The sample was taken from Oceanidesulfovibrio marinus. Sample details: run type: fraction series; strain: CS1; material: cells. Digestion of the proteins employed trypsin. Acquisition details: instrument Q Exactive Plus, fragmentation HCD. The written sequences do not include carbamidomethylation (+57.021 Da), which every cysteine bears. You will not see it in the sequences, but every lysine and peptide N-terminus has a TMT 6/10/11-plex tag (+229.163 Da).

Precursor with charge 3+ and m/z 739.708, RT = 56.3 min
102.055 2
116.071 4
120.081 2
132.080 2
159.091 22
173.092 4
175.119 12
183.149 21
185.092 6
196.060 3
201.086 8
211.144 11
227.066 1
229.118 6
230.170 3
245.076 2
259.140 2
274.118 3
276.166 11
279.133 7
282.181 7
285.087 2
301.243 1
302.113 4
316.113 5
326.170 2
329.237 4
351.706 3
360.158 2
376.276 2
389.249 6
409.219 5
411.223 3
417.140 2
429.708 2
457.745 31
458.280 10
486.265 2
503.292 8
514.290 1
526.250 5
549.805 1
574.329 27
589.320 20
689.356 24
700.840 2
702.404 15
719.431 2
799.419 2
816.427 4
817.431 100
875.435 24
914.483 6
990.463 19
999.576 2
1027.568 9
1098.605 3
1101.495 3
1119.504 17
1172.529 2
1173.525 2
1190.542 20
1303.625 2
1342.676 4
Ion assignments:
- 175.119: y1
- 276.166: y2
- 389.249: y3
- 503.292: y4
- 574.329: y5
- 689.356: y6
- 875.435: y7
- 990.463: y8
- 1119.504: y9
- 1190.542: y10
- 1303.625: y11
- 700.840: y12²⁺
- 329.237: b1
- 458.280: b2
- 589.320: b3
- 702.404: b4
- 817.431: b5
- 914.483: b6
- 1027.568: b7
- 1098.605: b8
- 1342.676: b10
- 259.140: y2-NH3
- 486.265: y4-NH3
- 429.708: y7-NH3²⁺
- 1101.495: y9-H2O
- 1172.529: y10-H2O
- 1173.525: y10-NH3
- 799.419: b5-H2O
- 301.243: a1
- 999.576: a7
- 173.092: internal AE-CO
- 183.149: internal PL-CO
- 201.086: internal AE
- 211.144: internal PL
- 227.066: internal ED-H2O
- 229.118: internal LD
- 245.076: internal ED
- 274.118: internal DW-CO
- 282.181: internal PLA
- 302.113: internal DW
- 316.113: internal AED
- 326.170: internal LDP
- 360.158: internal MLD
- 411.223: internal PLAE
- 417.140: internal DWD
- 526.250: internal PLAED
- 102.055: immonium E
- 159.091: immonium W
- 230.170: tag ion
Possible peptides:
  VEMLDPLAEDWDANLTR [99%]
Modifications: only the fixed ones
Explained intensity: 86%
Bonds covered: 16 of 16
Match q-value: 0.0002
Stretches of unproven order: none